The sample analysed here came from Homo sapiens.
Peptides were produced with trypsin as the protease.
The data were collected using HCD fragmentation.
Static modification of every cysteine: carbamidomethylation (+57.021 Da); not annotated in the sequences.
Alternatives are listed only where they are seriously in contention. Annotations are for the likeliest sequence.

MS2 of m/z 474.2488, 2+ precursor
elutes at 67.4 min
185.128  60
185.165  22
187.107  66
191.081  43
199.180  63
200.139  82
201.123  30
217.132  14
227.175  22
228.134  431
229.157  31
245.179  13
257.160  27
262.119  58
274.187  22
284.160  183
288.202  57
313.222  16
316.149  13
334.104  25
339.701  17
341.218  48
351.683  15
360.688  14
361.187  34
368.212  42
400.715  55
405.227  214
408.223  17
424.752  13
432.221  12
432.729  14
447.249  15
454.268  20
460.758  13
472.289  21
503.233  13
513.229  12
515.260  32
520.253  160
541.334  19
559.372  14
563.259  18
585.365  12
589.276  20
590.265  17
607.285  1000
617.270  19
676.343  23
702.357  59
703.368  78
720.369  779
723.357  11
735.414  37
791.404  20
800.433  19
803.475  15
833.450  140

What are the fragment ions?
- 199.180: internal-LL-CO
- 200.139: a2
- 201.123: internal-LS
- 227.175: internal-LL
- 228.134: b2
- 257.160: y2-NH3
- 274.187: y2
- 313.222: a3
- 316.149: internal-LSD
- 334.104: internal-SDM
- 341.218: b3
- 351.683: y6-H2O++
- 360.688: y6++
- 405.227: y3
- 408.223: y7-H2O++
- 520.253: y4
- 589.276: y5-H2O
- 590.265: y5-NH3
- 607.285: y5
- 702.357: y6-H2O
- 720.369: y6
- 833.450: y7

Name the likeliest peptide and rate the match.
[+43.0058]-ALLSDMVR - 0.90

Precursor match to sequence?
Theory gives m/z 474.2526; the error is then -8.0 ppm.

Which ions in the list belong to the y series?
y2, y3, y4, y5, y6 and y7.

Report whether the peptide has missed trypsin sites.
The peptide contains none.

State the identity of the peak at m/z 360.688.
The ion at m/z 360.688 is y6++, corresponding to the last 6 residues (LSDMVR), charge 2+.